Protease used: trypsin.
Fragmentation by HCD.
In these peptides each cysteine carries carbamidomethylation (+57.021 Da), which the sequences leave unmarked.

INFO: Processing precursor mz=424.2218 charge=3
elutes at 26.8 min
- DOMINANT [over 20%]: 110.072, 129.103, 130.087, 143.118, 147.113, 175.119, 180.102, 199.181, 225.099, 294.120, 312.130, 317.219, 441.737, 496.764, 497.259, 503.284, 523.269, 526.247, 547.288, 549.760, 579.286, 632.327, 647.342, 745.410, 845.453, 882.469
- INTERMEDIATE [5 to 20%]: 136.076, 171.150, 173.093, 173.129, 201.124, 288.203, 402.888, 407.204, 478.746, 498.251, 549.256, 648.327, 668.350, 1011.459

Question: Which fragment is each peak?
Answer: 147.113 -> y1 +K, 317.219 -> y3 +GL, 503.284 -> y5 +GE, 632.327 -> y6 +E, 745.410 -> y7 +L, 882.469 -> y8 +H, 441.737 -> y8++, 579.286 -> y10++ +M(ox)Q, 526.247 -> b4, 1011.459 -> b9, 129.103 -> y1-H2O, 130.087 -> y1-NH3, 496.764 -> y9-H2O++, 497.259 -> y9-NH3++, 547.288 -> y10-CH4SO++, 498.251 -> a4, 402.888 -> p-CH4SO+++, 110.072 -> immonium H

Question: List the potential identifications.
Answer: IM(ox)QHLEGEGLK
Conf.: very high, 99%
Alternative assignments: none